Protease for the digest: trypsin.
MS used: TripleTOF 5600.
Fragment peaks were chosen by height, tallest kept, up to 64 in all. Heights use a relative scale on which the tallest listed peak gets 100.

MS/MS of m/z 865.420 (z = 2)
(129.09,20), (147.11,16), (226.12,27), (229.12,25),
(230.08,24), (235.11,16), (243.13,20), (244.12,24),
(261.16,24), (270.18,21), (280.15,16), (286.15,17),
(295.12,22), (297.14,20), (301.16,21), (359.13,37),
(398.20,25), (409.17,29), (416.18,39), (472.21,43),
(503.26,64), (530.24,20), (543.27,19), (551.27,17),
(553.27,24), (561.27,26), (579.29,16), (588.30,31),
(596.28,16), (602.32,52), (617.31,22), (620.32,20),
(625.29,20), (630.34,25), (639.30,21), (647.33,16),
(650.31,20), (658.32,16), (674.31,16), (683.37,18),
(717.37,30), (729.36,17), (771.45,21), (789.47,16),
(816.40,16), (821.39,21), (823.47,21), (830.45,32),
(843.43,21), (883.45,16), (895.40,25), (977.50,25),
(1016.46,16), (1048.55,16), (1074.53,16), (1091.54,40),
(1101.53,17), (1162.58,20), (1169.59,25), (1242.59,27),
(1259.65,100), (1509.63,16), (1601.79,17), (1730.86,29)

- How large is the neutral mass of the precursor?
  M = (m/z − 1.00728) × 2 = 1728.825 Da.

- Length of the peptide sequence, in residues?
  The peptide has 18 residues.

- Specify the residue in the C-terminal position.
  Lysine (K).

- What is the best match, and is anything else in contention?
  LNGGEPANFLDVGGGANK - 90%

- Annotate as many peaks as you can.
  y1 147.11
y2 261.16
y6 503.26
y7 602.32
y9 830.45
y10 977.50
y11 1091.54
y12 1162.58
y13 1259.65
b7 639.30
y11-NH3 1074.53
internal PANFLD 658.32